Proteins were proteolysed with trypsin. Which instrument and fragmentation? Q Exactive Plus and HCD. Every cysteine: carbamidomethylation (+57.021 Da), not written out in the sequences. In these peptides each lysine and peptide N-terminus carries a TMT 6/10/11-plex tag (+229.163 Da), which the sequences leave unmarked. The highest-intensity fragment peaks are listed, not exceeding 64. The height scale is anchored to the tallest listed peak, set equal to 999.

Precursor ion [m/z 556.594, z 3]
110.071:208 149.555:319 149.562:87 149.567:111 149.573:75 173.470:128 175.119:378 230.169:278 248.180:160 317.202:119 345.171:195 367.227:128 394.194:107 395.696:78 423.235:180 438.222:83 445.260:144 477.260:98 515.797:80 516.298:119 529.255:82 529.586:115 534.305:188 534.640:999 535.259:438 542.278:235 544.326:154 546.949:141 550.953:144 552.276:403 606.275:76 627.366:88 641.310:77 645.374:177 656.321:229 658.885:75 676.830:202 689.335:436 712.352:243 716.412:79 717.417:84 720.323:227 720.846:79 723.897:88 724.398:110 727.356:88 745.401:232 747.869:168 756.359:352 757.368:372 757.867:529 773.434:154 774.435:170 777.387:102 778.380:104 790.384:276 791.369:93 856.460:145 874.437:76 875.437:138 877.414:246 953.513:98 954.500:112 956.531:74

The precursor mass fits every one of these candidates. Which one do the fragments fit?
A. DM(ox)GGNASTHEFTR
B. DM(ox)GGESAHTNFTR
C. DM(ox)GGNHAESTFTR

DM(ox)GGNASTHEFTR, listed as A. Matched b and y ions per candidate: 10 for A, 3 for B and 4 for C.

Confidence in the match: very high, 99%
Labelled peaks: 535.259 [parent-CH4SO+++], 689.335 [y5], 552.276 [y4], 175.119 [y1], 230.169 [tag ion], 790.384 [y6], 877.414 [y7], 542.278 [b4-CH4SO], 656.321 [b5-CH4SO], 720.323 [b5], 110.071 [imm H], 345.171 [y5++], 423.235 [y3], 317.202 [a1], 727.356 [b6-CH4SO], 395.696 [y6++], 606.275 [b4]